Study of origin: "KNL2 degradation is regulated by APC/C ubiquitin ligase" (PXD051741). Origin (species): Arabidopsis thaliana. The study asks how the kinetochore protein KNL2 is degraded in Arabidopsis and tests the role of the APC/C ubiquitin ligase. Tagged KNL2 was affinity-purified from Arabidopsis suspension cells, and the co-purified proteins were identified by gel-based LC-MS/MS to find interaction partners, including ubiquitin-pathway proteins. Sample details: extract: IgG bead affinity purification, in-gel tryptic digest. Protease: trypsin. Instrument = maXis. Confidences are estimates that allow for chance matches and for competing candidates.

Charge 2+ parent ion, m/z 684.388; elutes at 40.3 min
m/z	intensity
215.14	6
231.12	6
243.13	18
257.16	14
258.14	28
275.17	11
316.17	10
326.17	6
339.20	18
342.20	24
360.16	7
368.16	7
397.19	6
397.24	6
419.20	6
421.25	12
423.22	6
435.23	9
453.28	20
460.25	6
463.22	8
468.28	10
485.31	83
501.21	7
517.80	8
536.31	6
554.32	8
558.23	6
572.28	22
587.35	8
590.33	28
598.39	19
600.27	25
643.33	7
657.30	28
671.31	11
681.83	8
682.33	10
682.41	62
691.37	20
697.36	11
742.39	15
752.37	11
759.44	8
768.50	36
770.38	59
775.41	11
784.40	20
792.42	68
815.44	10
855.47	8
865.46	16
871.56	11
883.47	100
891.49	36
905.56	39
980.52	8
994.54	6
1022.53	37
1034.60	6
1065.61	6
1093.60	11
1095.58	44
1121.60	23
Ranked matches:
1. VSFEHGLLPIQK | very strong
Calculated monoisotopic mass: 1366.7609 Da
Share of listed intensity explained: 53%
Bond coverage: 8 of 11
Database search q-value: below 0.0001
Neutral mass: 1366.761 Da
Order not shown by the fragments: V1-F3, Q11-K12
Fragment ions: 883.47 b8, 485.31 y4, 770.38 b7, 905.56 y8, 768.50 y7, 657.30 b6, 258.14 y2-NH3, 600.27 b5, 572.28 a5, 453.28 y8++, 598.39 y5, 339.20 internal PIQ, 865.46 b8-H2O, 742.39 a7, 257.16 y2-H2O, 421.25 internal HGLL, 752.37 b7-H2O, 275.17 y2, 1093.60 b10, 316.17 b3-H2O, 468.28 y4-NH3, 855.47 a8, 980.52 b9, 517.80 y9++, 463.22 b4, 501.21 internal SFEH, 1034.60 y9, 1065.61 a10